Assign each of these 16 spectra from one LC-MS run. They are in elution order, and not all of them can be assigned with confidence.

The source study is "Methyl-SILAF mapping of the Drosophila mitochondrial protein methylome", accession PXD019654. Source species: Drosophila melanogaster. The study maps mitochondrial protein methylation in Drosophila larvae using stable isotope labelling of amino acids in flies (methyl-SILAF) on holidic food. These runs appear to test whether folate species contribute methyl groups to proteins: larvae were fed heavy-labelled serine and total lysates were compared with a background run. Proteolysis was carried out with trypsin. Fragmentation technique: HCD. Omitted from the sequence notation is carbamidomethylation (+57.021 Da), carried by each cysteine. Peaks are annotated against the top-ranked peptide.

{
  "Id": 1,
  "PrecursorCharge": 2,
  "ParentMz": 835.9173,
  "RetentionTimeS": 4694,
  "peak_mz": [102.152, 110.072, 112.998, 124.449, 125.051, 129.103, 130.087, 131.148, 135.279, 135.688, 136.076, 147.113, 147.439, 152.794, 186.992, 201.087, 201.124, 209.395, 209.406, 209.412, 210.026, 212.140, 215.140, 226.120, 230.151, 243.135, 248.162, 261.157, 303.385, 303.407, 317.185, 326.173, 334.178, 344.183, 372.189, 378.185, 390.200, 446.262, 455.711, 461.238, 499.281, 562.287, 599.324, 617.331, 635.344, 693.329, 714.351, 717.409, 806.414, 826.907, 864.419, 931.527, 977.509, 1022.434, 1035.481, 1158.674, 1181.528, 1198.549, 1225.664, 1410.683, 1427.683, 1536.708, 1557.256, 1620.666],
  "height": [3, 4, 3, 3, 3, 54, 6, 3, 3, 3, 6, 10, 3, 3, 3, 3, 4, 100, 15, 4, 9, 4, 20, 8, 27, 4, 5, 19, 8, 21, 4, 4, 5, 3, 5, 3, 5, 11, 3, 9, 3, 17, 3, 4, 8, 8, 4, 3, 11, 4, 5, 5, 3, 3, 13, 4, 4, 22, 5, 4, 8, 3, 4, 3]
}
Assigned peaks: 129.103 [y1-H2O], 130.087 [y1-NH3], 136.076 [imm Y], 147.113 [y1], 215.140 [a2], 243.135 [b2], 261.157 [y2], 326.173 [b3-H2O], 344.183 [b3], 372.189 [y3-H2O], 390.200 [y3], 461.238 [y4], 562.287 [y5], 617.331 [b5-H2O], 635.344 [b5], 693.329 [y6], 714.351 [y12^2], 806.414 [y7], 826.907 [precursor-NH3^2], 864.419 [b7], 977.509 [b8], 1035.481 [y9], 1181.528 [y10-NH3], 1198.549 [y10], 1427.683 [y12]
Peptide call: EITKYNDLMTAENK with an M+1 precursor
Conf.: very strong
Competing matches: -
Source protein: Large ribosomal subunit protein uL3m (mRpL3, Q9VXQ0); Observed mass: 1669.820 Da (M+1 peak)

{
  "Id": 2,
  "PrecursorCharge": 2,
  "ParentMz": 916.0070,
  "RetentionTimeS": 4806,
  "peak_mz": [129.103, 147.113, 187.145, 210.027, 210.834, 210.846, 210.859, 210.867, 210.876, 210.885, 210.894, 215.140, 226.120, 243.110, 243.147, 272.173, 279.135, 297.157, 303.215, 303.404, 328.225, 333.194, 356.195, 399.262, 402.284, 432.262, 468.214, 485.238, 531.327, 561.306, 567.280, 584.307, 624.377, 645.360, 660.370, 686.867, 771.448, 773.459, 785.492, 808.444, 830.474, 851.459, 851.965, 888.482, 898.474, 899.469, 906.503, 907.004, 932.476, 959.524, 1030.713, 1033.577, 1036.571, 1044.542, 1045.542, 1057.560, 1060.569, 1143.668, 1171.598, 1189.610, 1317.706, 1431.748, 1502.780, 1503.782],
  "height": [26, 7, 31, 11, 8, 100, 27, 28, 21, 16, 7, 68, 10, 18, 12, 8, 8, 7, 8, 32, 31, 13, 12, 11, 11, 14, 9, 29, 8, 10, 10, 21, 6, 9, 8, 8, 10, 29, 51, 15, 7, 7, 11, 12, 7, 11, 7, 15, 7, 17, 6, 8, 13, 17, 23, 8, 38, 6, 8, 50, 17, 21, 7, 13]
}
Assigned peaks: 129.103 [y1-H2O], 147.113 [y1], 187.145 [a2], 215.140 [b2], 303.215 [y2], 328.225 [b3], 399.262 [b4], 402.284 [y3], 531.327 [y4], 624.377 [b6-NH3], 660.370 [y5], 773.459 [y6], 808.444 [y14^2], 888.482 [y7], 906.503 [precursor-H2O^2], 907.004 [precursor-H2O^2+i], 959.524 [y8], 1057.560 [b10], 1060.569 [y9], 1171.598 [y10-H2O], 1189.610 [y10], 1317.706 [y11], 1431.748 [y12], 1502.780 [y13], 1503.782 [y13+i]
Peptide call: TLLANKETADLEEVRK with an M+1 precursor
Conf.: very strong
Competing matches: -
Source protein: Heat shock 70 kDa protein cognate 5 (Hsc70-5, P29845); Observed mass: 1829.999 Da (M+1 peak)

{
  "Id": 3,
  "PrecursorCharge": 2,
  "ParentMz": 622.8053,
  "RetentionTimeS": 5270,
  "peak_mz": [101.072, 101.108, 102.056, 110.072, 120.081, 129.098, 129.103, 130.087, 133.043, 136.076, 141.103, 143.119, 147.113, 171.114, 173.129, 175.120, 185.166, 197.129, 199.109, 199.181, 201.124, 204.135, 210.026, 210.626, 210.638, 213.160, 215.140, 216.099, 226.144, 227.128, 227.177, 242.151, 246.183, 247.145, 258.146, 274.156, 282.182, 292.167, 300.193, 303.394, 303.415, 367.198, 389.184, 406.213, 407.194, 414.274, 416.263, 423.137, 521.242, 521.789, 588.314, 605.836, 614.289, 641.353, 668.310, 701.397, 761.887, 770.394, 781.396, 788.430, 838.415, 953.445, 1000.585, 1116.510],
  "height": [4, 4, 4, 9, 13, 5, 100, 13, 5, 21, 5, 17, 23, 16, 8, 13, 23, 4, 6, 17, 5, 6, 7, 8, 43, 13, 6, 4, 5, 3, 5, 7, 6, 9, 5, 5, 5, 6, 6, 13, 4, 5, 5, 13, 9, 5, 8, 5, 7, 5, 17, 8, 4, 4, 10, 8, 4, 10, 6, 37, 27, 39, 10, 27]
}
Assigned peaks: 101.108 [a1], 120.081 [imm F], 129.103 [y1-H2O], 130.087 [y1-NH3], 133.043 [imm C(cam)], 136.076 [imm Y], 147.113 [y1], 246.183 [y2], 274.156 [b2-H2O], 292.167 [b2], 389.184 [b3-H2O], 406.213 [y3], 407.194 [b3], 423.137 [internal FDC], 521.242 [y4], 614.289 [precursor-NH3^2], 668.310 [y5], 781.396 [y6], 838.415 [y7], 953.445 [y8], 1116.510 [y9]
Peptide call: KYN(+0.98)GIFDCVK
Conf.: very strong
Competing matches: -
Source protein: Citrate transport protein (sea, Q7KSQ0); Observed mass: 1243.596 Da

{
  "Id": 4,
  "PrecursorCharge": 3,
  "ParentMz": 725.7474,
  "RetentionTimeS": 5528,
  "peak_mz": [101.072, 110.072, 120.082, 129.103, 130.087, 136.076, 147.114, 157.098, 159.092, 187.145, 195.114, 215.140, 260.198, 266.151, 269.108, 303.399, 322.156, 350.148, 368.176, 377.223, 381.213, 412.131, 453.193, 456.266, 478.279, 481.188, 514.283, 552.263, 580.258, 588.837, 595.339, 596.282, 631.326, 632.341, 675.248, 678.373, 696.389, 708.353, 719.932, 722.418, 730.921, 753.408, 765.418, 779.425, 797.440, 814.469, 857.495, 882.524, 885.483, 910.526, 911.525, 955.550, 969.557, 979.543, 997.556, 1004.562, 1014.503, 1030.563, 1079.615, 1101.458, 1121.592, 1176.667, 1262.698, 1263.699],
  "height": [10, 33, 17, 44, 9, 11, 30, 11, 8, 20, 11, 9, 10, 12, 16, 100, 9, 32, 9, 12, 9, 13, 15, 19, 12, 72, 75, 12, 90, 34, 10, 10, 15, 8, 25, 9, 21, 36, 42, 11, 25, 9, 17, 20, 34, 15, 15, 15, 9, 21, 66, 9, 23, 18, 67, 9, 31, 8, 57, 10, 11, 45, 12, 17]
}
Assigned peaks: 129.103 [y1-H2O], 130.087 [y1-NH3], 147.114 [y1], 260.198 [y2], 266.151 [internal PPA], 456.266 [y8^2], 588.837 [y11^2], 595.339 [b5], 678.373 [b6-H2O], 696.389 [b6], 779.425 [b7-H2O], 797.440 [b7], 814.469 [y7], 882.524 [a8], 910.526 [b8], 911.525 [y8], 969.557 [a9], 979.543 [b9-H2O], 997.556 [b9], 1079.615 [y10], 1176.667 [y11], 1262.698 [b12], 1263.699 [y12]
Peptide call: RLPPMTTISPPAPPKEEAIK with an M+2 precursor
Conf.: very strong
Competing matches: -
Observed mass: 2174.220 Da (M+2 peak)

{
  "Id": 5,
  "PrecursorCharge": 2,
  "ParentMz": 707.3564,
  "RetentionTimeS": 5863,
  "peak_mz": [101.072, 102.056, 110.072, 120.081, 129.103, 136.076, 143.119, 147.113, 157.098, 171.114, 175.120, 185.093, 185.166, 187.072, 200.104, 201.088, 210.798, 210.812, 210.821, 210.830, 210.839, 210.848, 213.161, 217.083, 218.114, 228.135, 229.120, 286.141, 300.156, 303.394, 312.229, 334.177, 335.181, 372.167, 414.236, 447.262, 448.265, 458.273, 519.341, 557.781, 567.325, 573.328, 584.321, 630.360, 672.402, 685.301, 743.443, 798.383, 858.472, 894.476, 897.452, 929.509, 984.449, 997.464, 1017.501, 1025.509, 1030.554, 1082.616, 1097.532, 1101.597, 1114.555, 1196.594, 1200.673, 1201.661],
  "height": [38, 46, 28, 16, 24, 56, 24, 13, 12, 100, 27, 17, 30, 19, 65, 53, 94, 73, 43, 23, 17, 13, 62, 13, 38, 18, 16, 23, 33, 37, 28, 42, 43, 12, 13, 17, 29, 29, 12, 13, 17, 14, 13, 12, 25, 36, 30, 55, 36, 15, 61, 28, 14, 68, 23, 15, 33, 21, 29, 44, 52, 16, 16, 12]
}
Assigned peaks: 101.072 [imm Q], 102.056 [imm E], 110.072 [imm H], 136.076 [imm Y], 143.119 [a2], 171.114 [b2], 200.104 [y2-H2O], 201.088 [y2-NH3], 218.114 [y2], 300.156 [b3], 372.167 [internal YAH], 557.781 [y10^2], 567.325 [y5], 984.449 [b9], 1017.501 [y9], 1097.532 [b10], 1114.555 [y10], 1196.594 [b11]
Peptide call: LGEPSEYAHLVQA
Conf.: very strong
Competing matches: -
Source protein: 3-hydroxyacyl-CoA dehydrogenase type-2 (scu, O18404); Observed mass: 1412.698 Da; Cleavage: one end was not made by the enzyme

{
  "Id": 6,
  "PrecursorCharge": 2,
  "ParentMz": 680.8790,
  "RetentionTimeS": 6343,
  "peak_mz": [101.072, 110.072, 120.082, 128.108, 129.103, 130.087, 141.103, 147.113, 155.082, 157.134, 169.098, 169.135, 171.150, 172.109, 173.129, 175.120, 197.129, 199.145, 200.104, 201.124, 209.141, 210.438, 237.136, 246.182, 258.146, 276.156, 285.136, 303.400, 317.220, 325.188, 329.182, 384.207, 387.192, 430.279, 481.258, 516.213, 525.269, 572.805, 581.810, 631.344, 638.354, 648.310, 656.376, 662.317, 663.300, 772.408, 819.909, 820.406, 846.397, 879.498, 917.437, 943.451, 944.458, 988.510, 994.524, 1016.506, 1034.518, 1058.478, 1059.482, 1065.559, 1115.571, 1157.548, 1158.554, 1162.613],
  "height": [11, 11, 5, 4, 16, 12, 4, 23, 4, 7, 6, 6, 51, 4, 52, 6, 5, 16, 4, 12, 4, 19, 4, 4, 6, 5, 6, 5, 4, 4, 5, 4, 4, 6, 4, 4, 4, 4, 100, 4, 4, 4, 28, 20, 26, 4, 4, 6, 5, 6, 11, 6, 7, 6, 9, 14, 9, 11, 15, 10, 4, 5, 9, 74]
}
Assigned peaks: 101.072 [imm Q], 129.103 [y1-H2O], 130.087 [y1-NH3], 141.103 [internal PA-CO], 147.113 [y1], 169.098 [internal PA], 169.135 [internal VP-CO], 171.150 [a2], 197.129 [internal VP], 199.145 [b2], 246.182 [y2], 317.220 [y3], 525.269 [y5], 572.805 [y11-H2O^2], 581.810 [y11^2], 631.344 [y12^2], 638.354 [y6], 879.498 [y8], 994.524 [y9], 1065.559 [y10], 1115.571 [b11], 1162.613 [y11]
Peptide call: VVPADQLLGEAVK and a sodium ion in place of a proton (+21.982 Da), position not fixed by the fragments
Conf.: strong
Competing matches: -
Source protein: Probable enoyl-CoA hydratase, mitochondrial (Echs1, Q7JR58); Observed mass: 1359.743 Da

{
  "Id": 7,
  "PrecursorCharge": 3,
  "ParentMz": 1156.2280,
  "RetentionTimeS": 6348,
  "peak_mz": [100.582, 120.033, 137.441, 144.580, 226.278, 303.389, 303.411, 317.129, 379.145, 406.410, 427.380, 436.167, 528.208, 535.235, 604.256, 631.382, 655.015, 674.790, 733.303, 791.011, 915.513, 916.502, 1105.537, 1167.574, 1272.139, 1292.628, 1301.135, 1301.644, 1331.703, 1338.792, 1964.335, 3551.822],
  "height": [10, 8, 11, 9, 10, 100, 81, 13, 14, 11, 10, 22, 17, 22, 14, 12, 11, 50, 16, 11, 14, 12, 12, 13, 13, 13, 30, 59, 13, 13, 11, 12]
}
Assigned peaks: 144.580 [y3-NH3^2], 317.129 [b3], 535.235 [b5], 631.382 [y6], 915.513 [y8], 1292.628 [y27-NH3^2], 1301.135 [y27^2], 1301.644 [y27^2+i]
Peptide call: VGCFALSEPGNGSDAGAASTIATDKGDHFVLNGTK with an M+2 precursor
Conf.: weak
Competing matches: -
Observed mass: 3465.662 Da (M+2 peak)

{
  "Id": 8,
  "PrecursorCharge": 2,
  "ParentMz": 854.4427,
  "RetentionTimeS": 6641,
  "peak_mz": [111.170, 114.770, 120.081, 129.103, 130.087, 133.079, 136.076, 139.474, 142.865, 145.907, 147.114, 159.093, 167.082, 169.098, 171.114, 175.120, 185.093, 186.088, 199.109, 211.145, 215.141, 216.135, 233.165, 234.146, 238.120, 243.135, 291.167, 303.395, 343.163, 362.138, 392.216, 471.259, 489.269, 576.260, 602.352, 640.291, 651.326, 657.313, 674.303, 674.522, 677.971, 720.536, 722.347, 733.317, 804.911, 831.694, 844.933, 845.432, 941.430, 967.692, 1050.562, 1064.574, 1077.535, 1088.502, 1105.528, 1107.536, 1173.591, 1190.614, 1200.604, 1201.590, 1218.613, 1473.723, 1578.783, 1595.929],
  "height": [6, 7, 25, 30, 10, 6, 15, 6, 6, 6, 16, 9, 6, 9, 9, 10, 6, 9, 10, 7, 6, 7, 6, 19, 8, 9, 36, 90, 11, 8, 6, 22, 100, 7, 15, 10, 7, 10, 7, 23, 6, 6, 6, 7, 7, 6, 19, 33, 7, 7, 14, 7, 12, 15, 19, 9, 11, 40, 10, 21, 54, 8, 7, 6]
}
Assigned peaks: 120.081 [imm F], 129.103 [y1-H2O], 130.087 [y1-NH3], 147.114 [y1], 159.093 [imm W], 171.114 [internal PT-CO], 186.088 [b2], 199.109 [internal PT], 211.145 [internal LP], 216.135 [y2-H2O], 234.146 [y2], 291.167 [y3], 343.163 [internal PTGS], 392.216 [y4], 471.259 [y5-H2O], 489.269 [y5], 602.352 [y6], 640.291 [b5-NH3], 657.313 [b5], 844.933 [precursor-H2O^2], 845.432 [precursor-NH3^2], 941.430 [b8-NH3], 1050.562 [y10], 1077.535 [a9], 1088.502 [b9-NH3], 1105.528 [b9], 1190.614 [a10], 1200.604 [b10-H2O], 1201.590 [b10-NH3], 1218.613 [b10], 1473.723 [b13]
Peptide call: QGWERPGFFLPTGSK with an M+1 precursor
Conf.: very strong
Competing matches: -
Observed mass: 1706.871 Da (M+1 peak)

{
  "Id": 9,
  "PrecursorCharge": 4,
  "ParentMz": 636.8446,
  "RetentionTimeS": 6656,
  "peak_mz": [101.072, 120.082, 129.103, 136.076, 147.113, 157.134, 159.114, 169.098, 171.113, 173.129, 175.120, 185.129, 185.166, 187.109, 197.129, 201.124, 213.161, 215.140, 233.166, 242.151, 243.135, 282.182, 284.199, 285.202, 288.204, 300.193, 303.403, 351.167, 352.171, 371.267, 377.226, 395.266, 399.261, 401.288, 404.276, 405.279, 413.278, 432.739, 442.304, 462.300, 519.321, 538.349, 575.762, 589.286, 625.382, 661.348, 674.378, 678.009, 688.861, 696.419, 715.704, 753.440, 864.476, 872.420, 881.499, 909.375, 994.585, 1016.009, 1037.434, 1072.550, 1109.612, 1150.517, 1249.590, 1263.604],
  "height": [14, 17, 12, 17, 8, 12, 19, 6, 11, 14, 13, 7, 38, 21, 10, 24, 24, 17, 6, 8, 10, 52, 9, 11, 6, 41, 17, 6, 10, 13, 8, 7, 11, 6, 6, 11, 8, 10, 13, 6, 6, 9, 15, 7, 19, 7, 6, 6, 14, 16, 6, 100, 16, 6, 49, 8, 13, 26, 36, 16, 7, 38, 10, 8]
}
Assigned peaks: 101.072 [imm Q], 136.076 [imm Y], 159.114 [a2], 169.098 [b2-H2O], 171.113 [internal LG], 173.129 [internal SL-CO], 175.120 [y1], 185.166 [internal LV-CO], 187.109 [b2], 201.124 [internal SL], 213.161 [internal LV], 242.151 [internal IQ], 282.182 [b3-H2O], 288.204 [y2], 300.193 [b3], 371.267 [a4], 377.226 [y7^2], 399.261 [b4], 401.288 [y3], 413.278 [internal SLVL], 432.739 [y8-NH3^2], 538.349 [y4], 625.382 [y5], 696.419 [y6], 753.440 [y7], 864.476 [y8-NH3], 881.499 [y8], 994.585 [y9], 1016.009 [y19^2], 1072.550 [y20^2], 1109.612 [y10]
Peptide call: VSLVLGAGSRNESYDIQGASHLLR with an M+2 precursor
Conf.: very strong
Competing matches: -
Source protein: AT02348p (UQCR-C2, Q9VV75); Observed mass: 2543.349 Da (M+2 peak)

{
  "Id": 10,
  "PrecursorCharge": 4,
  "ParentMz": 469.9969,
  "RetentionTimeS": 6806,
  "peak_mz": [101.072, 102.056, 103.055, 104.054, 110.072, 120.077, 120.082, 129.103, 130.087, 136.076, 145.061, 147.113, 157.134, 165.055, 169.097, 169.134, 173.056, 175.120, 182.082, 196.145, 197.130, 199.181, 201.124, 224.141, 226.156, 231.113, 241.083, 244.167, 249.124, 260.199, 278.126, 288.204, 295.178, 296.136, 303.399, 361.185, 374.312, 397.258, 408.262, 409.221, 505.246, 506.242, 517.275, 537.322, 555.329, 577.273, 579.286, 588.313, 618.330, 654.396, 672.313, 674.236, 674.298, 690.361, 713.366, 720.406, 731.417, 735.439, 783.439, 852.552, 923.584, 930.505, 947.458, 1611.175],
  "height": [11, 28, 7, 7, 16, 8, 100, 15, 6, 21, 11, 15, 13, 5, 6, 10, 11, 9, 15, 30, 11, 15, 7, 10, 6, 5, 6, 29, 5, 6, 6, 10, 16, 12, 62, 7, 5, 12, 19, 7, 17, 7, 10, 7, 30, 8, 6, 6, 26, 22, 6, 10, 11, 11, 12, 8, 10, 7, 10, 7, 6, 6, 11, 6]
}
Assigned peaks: 101.072 [imm Q], 102.056 [imm E], 110.072 [imm H], 120.082 [imm F], 129.103 [y1-H2O], 130.087 [y1-NH3], 145.061 [a2], 147.113 [y1], 173.056 [b2], 260.199 [y2], 278.126 [internal GTH-H2O], 296.136 [internal GTH], 397.258 [y3], 409.221 [internal GTHL], 506.242 [b5], 537.322 [y5-H2O], 555.329 [y5], 577.273 [b6], 654.396 [y6], 690.361 [b7], 783.439 [y7], 930.505 [y8], 947.458 [b9]
Peptide call: N(+0.98)GPVHAIQEFEVGTHLK
Conf.: very strong
Competing matches: -
Observed mass: 1875.958 Da

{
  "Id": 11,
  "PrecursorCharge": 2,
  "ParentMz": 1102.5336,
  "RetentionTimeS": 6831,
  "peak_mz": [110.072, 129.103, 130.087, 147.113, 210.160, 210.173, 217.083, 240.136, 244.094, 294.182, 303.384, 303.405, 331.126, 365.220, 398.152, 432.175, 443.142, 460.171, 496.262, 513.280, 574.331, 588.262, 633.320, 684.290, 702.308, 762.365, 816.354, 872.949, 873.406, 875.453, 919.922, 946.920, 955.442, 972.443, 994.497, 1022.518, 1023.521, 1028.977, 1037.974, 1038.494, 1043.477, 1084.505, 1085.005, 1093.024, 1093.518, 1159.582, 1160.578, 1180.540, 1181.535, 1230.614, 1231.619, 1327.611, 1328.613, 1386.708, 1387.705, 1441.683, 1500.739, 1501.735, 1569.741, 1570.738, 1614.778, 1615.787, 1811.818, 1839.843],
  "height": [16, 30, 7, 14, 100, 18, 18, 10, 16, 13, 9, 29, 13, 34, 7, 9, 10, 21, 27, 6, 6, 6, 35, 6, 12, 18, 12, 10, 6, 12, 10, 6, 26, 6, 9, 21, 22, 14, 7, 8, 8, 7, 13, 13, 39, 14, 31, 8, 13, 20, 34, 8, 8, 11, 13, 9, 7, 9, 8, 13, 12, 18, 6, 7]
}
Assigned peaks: 110.072 [imm H], 129.103 [y1-H2O], 130.087 [y1-NH3], 147.113 [y1], 217.083 [b2], 244.094 [internal EN], 294.182 [y2], 331.126 [b3], 365.220 [y3], 398.152 [internal EHM], 432.175 [a4], 443.142 [b4-NH3], 460.171 [b4], 496.262 [y4], 588.262 [b5], 633.320 [y5], 684.290 [b6-H2O], 702.308 [b6], 762.365 [y6], 816.354 [b7], 875.453 [y7], 972.443 [b9], 1022.518 [y8], 1023.521 [y8+i], 1043.477 [b10], 1093.024 [precursor-NH3^2], 1093.518 [precursor-NH3^2+i], 1159.582 [y9], 1160.578 [y9+i], 1180.540 [b11], 1181.535 [b11+i], 1230.614 [y10], 1231.619 [y10+i], 1327.611 [b12], 1328.613 [b12+i], 1386.708 [y12], 1387.705 [y12+i], 1500.739 [y13], 1501.735 [y13+i], 1569.741 [b14], 1570.738 [b14+i], 1614.778 [y14], 1615.787 [y14+i]
Peptide call: SENEKNNGVAHFLEHMAFK with an M+2 precursor
Conf.: very strong
Competing matches: -
Source protein: Mitochondrial-processing peptidase subunit beta (UQCR-C1, Q9VFF0); Observed mass: 2203.053 Da (M+2 peak)

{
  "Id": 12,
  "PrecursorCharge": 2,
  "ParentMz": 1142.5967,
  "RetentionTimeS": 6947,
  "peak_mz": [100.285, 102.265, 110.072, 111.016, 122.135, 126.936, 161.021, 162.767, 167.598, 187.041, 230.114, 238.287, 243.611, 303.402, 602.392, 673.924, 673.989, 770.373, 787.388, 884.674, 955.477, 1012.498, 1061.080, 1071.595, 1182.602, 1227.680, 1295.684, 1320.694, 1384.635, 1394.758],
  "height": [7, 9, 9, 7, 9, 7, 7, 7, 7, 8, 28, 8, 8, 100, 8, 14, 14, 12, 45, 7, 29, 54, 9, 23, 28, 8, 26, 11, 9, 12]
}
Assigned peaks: 230.114 [b2], 770.373 [b8-H2O], 787.388 [y7], 955.477 [y9], 1012.498 [y10], 1182.602 [y12], 1295.684 [y13], 1394.758 [y14]
Peptide call: TQLESGTATVLGLGPAPAEDLDK with an M+1 precursor
Conf.: strong
Competing matches: -
Source protein: peptidyl-tRNA hydrolase (Dmel\CG17327, Q9VG06); Observed mass: 2283.179 Da (M+1 peak)

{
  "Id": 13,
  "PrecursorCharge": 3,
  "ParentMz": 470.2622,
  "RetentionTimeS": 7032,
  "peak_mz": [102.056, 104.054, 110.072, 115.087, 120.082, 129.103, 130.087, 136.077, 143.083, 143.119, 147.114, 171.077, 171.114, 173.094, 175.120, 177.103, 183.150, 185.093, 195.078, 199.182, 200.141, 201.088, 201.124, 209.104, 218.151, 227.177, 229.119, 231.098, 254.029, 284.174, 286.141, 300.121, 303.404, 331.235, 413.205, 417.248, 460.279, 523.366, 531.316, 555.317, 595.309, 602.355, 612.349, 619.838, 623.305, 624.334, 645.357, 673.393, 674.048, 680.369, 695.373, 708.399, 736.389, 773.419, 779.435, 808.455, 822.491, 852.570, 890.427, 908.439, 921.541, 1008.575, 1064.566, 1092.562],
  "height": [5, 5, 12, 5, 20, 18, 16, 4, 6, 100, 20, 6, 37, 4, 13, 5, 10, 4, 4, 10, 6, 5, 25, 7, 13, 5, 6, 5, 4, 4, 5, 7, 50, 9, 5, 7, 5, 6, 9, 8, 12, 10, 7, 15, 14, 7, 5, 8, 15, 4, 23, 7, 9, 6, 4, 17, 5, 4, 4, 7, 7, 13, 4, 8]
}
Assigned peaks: none
Peptide call: unidentified
Observed mass: 1407.765 Da

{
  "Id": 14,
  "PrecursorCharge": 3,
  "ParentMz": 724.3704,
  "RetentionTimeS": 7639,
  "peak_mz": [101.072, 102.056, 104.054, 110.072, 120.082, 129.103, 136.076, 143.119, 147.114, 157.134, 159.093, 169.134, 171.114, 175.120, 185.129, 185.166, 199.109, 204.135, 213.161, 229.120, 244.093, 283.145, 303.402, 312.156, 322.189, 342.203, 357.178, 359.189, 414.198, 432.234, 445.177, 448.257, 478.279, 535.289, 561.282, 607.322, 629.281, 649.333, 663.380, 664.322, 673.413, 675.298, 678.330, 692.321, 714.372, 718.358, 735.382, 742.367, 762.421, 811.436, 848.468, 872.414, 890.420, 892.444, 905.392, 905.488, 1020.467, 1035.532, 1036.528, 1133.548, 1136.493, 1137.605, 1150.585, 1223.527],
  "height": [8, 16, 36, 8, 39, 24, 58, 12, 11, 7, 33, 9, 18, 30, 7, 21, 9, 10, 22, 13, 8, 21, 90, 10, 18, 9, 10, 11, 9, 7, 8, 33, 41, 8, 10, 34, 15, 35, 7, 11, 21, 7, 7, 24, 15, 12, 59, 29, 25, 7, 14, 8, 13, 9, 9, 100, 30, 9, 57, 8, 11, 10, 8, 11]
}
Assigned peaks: 101.072 [imm Q], 102.056 [imm E], 104.054 [imm M], 120.082 [imm F], 136.076 [imm Y], 143.119 [internal GI-CO], 171.114 [internal GI], 175.120 [y1], 185.166 [a2], 213.161 [b2], 229.120 [internal VE], 244.093 [internal NE], 322.189 [y2], 342.203 [b3], 357.178 [internal VEQ], 359.189 [y6-H2O^2], 414.198 [internal VEQG], 478.279 [y4], 607.322 [y5], 718.358 [y6-NH3], 735.382 [y6], 848.468 [y7], 905.488 [y8], 1020.467 [b9], 1036.528 [y9], 1133.548 [b10]
Peptide call: IVEQGSYNELMGIQEGVFR with an M+2 precursor
Conf.: strong
Competing matches: -
Source protein: LD18126p (EG:171D11.2, Q8SWW9); Observed mass: 2170.089 Da (M+2 peak)

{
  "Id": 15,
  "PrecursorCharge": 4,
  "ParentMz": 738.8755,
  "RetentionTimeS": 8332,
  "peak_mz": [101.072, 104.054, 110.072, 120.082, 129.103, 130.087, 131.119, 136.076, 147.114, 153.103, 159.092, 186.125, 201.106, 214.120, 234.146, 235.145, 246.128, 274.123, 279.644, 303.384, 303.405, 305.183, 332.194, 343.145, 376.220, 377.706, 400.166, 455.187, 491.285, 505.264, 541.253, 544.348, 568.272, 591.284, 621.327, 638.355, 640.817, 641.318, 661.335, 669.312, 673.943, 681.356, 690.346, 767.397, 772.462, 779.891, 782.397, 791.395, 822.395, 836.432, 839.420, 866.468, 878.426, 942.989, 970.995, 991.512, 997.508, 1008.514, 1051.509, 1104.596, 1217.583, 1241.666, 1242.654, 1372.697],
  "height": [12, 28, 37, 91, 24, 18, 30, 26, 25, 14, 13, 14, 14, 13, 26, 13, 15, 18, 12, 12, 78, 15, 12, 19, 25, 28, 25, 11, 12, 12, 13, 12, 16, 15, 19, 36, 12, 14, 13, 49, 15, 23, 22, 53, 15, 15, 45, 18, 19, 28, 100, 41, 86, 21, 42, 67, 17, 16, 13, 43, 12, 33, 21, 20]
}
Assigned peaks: 101.072 [imm Q], 104.054 [imm M], 110.072 [imm H], 120.082 [imm F], 129.103 [y1-H2O], 130.087 [y1-NH3], 147.114 [y1], 159.092 [imm W], 186.125 [internal NV-CO], 201.106 [b2-H2O], 214.120 [internal NV], 234.146 [y2], 305.183 [y3], 343.145 [internal PMN], 376.220 [y4], 400.166 [internal GPMN], 455.187 [internal WMH], 505.264 [y5], 541.253 [b5], 568.272 [internal LWMH], 591.284 [b11^2], 621.327 [y12^2], 640.817 [b12^2], 641.318 [a6], 669.312 [b6], 690.346 [y7], 779.891 [y14^2], 782.397 [b7], 791.395 [y8], 822.395 [b8-NH3], 836.432 [y15^2], 839.420 [b8], 878.426 [y9], 942.989 [y17^2], 991.512 [y10], 1008.514 [y18^2], 1104.596 [y11], 1241.666 [y12], 1372.697 [y13]
Peptide call: FAAHNQLGPMNVLWMHLISTGQEAASK with an M+1 precursor
Conf.: very strong
Competing matches: -
Source protein: Leucine-rich PPR motif-containing protein, mitochondrial (bsf, Q9VJ86); Observed mass: 2951.473 Da (M+1 peak)

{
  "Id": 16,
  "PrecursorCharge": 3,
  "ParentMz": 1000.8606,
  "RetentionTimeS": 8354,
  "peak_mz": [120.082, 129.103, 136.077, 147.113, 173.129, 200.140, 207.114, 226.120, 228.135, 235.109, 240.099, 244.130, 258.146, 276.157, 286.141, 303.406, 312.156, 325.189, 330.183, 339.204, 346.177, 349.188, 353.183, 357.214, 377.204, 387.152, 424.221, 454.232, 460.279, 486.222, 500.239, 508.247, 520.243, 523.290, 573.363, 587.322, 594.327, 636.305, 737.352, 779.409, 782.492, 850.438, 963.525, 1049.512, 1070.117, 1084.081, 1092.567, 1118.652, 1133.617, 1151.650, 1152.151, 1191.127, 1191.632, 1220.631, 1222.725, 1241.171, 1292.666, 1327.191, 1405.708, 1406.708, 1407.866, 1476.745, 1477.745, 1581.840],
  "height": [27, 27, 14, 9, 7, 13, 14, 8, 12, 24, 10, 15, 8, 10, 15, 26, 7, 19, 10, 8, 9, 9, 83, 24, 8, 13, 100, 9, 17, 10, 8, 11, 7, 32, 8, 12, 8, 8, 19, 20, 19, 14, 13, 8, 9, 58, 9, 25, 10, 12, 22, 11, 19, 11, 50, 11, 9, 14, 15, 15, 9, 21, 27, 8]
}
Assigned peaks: 120.082 [imm F], 129.103 [y1-H2O], 136.077 [imm Y], 147.113 [y1], 207.114 [a2], 235.109 [b2], 258.146 [y2-H2O], 276.157 [y2], 286.141 [internal IGD], 312.156 [internal DVP], 330.183 [b3-H2O], 346.177 [internal PFT], 387.152 [internal GDVD], 460.279 [y4], 520.243 [b5], 573.363 [y5], 587.322 [internal PFTLQ], 1084.081 [y19^2], 1118.652 [y10], 1133.617 [y20^2], 1191.127 [y21^2], 1191.632 [y21^2+i]
Peptide call: FSIGDVDVPFTLQSCSKPLTYAIALEK with an M+1 precursor
Conf.: strong
Competing matches: -
Observed mass: 2999.560 Da (M+1 peak)